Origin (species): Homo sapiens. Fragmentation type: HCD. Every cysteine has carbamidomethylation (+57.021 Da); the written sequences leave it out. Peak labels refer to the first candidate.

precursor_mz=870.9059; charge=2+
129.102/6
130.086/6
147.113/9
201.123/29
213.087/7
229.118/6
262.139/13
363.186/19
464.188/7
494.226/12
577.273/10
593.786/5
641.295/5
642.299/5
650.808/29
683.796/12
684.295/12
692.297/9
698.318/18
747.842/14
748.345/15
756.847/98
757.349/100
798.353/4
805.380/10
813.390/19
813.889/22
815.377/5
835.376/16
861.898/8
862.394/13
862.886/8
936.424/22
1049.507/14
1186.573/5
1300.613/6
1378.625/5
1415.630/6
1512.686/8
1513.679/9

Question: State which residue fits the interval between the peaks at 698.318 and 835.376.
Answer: The residue matching the gap of 137.058 is histidine (H), residue mass 137.059.

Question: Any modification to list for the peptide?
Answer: None to report.

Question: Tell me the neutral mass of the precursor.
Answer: The m/z less the proton mass (1.00728), all multiplied by 2, is 1739.797 Da.

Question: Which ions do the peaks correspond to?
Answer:
m/z 147.113: y1 +K
m/z 262.139: y2 +D
m/z 363.186: y3 +T
m/z 494.226: y4 +M
m/z 641.295: y5 +F
m/z 698.318: y6 +G
m/z 835.376: y7 +H
m/z 936.424: y8 +T
m/z 1049.507: y9 +L
m/z 1186.573: y10 +H
m/z 593.786: y10 2+
m/z 1300.613: y12 +GG
m/z 650.808: y12 2+
m/z 1415.630: y13 +D
m/z 1512.686: y14 +P
m/z 756.847: y14 2+
m/z 813.390: y15 2+ +L
m/z 229.118: b2 +DL
m/z 692.297: b7
m/z 805.380: b8 +L
m/z 1378.625: b13
m/z 129.102: y1-H2O
m/z 130.086: y1-NH3
m/z 642.299: y12-NH3 2+
m/z 747.842: y14-H2O 2+
m/z 201.123: a2
m/z 861.898: parent-H2O 2+
m/z 862.394: parent-NH3 2+
m/z 213.087: internal-PD
m/z 464.188: internal-PDGGH
m/z 577.273: internal-PDGGHL
m/z 748.345: y14-H2O 2+ isotope
m/z 757.349: y14 2+ isotope
m/z 813.889: y15 2+ isotope
m/z 1513.679: y14 isotope

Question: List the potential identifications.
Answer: DLPDGGHLTHGFMTDK
P(correct): 99%

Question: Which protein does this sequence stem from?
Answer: Serine hydroxymethyltransferase, cytosolic (SHMT1, P34896), residues 142 to 157.

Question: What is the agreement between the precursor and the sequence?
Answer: The theoretical value, m/z 870.9041, yields a relative error of +2.0 ppm.

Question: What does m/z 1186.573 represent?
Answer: m/z 1186.573 is labelled y10, which refers to the last 10 residues (HLTHGFMTDK), charge 1+.

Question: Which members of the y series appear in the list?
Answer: y1, y2, y3, y4, y5, y6, y7, y8, y9, y10, y12, y13, y14 and y15.